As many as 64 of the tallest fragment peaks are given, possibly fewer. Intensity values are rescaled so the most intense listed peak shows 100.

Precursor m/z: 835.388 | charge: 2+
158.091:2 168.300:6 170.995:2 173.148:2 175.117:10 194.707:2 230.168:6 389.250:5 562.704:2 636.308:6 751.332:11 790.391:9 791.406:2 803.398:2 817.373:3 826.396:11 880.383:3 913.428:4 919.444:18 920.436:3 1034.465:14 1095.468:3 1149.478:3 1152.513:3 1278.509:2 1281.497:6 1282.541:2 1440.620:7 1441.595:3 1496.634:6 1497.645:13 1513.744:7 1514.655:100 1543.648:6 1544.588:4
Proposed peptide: (tmtpro)-SEDDESGAGELTR
Probability: 0.99
Elemental formula: C60[13C]7H109N17[15N]2O30
Explained intensity: 35%
Neutral mass: 1668.761 Da
Marked peaks: y1 175.117 | y3 389.250 | y8 790.391 | y9 919.444 | y10 1034.465 | y11 1149.478 | y12 1278.509 | b3 636.308 | b4 751.332 | b5 880.383 | b8 1095.468 | b9 1152.513 | y1-NH3 158.091 | p-H2O²⁺ 826.396

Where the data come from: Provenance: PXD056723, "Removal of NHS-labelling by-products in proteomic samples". The study covers Homo sapiens and Bos taurus. The study develops a post-labelling treatment to reverse over-labelling of serine, threonine and tyrosine residues by NHS-ester isobaric (TMT) reagents, aiming to improve identification and quantitation. A BSA/casein digest was treated with methanol, ammonium hydroxide, hydroxylamine or methylamine, and TMTpro-labelled Expi293 human cell peptides were quenched with Tris, hydroxylamine or methylamine, then pooled and phospho-enriched to test compatibility with phosphopeptides. Sample details: strain: Expi293; material: cell line tryptic peptides; treatment: Tris quench. Enzymatic digestion was performed using trypsin. Setup: Orbitrap Ascend, HCD.